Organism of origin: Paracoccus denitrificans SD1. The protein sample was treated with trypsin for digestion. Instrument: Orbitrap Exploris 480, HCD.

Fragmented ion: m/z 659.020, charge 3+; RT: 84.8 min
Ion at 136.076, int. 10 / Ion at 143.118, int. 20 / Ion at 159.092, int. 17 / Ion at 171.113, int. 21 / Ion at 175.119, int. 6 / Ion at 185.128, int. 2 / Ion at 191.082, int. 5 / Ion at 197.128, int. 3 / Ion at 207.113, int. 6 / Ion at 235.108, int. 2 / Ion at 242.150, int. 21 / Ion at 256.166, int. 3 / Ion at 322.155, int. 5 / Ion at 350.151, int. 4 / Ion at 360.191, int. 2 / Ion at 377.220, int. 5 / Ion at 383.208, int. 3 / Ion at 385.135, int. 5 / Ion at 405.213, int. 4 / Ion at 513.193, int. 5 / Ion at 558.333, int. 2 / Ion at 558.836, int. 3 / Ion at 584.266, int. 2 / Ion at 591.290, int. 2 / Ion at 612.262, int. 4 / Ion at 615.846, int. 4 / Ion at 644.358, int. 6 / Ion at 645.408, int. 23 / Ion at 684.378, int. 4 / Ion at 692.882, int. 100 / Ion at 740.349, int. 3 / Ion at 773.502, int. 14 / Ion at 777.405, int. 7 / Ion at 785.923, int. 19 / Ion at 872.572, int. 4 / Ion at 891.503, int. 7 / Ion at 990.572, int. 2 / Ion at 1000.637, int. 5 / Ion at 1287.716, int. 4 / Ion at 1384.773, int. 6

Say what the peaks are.
175.119 is y1, 645.408 is y5, 773.502 is y6, 872.572 is y7, 1000.637 is y8, 558.333 is y9++, 615.846 is y10++, 1287.716 is y11, 644.358 is y11++, 1384.773 is y12, 692.882 is y12++, 785.923 is y13++, 171.113 is b2, 242.150 is b3, 405.213 is b4, 591.290 is b5, 777.405 is y13-NH3++, 143.118 is a2, 377.220 is a4, 185.128 is int(LA), 207.113 is int(AY-CO), 235.108 is int(AY), 322.155 is int(YW-CO), 350.151 is int(YW), 385.135 is int(PGDD), 513.193 is int(PGDDQ), 612.262 is int(PGDDQV), 136.076 is imm Y, 159.092 is imm W

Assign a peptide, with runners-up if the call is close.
{"GLAYWPGDDQVKPLIFR": 0.99}

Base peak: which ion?
m/z 692.882 is due to y12++, that is, the last 12 residues (PGDDQVKPLIFR), charge 2+.

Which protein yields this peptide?
Methanol dehydrogenase [cytochrome c] subunit 1 (moxF, P12293), residues 142 to 158.

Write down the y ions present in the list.
y1, y5, y6, y7, y8, y9, y10, y11, y12 and y13.